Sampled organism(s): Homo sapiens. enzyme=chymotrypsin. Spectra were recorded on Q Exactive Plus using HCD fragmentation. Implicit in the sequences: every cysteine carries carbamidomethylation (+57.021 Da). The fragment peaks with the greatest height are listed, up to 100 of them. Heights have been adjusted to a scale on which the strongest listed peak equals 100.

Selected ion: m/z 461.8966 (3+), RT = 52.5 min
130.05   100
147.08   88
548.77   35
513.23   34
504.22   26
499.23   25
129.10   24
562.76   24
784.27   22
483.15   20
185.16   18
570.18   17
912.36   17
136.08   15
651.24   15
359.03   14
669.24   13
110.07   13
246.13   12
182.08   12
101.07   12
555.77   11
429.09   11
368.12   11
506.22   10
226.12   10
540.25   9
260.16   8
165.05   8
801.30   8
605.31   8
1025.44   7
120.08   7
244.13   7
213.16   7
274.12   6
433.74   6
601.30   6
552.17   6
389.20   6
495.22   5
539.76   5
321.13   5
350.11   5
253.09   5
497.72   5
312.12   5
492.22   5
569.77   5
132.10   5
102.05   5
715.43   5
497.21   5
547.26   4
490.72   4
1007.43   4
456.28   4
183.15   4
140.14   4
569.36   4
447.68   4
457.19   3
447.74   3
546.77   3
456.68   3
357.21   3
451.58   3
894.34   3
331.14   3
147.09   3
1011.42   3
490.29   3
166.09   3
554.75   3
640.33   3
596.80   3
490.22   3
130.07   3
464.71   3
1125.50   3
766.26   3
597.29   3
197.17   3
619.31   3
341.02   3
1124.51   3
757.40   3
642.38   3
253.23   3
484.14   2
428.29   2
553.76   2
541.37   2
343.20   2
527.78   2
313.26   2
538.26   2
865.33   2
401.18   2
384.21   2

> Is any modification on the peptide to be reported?
No reportable modification.

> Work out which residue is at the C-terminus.
Q (glutamine).

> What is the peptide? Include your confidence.
1. DDHDSVDKIVIQ (99%)

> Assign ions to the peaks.
147.08: y1 | 260.16: y2 | 715.43: y6 | 368.12: b3 | 483.15: b4 | 570.18: b5 | 669.24: b6 | 784.27: b7 | 912.36: b8 | 456.68: b8²⁺ | 1025.44: b9 | 513.23: b9²⁺ | 1124.51: b10 | 562.76: b10²⁺ | 619.31: b11²⁺ | 130.05: y1-NH3 | 350.11: b3-H2O | 552.17: b5-H2O | 651.24: b6-H2O | 766.26: b7-H2O | 894.34: b8-H2O | 447.68: b8-H2O²⁺ | 1007.43: b9-H2O | 504.22: b9-H2O²⁺ | 553.76: b10-H2O²⁺ | 185.16: int(IV-CO) | 213.16: int(IV) | 244.13: int(DK) | 253.09: int(DH) | 343.20: int(VDK) | 357.21: int(DKI) | 456.28: int(VDKI) | 101.07: Imm-Q | 110.07: Imm-H | 457.19: b8²⁺ 13C

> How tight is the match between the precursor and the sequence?
The theoretical m/z is 461.8965, which gives an error of +0.1 ppm.

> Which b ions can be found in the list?
b3, b4, b5, b6, b7, b8, b9, b10 and b11.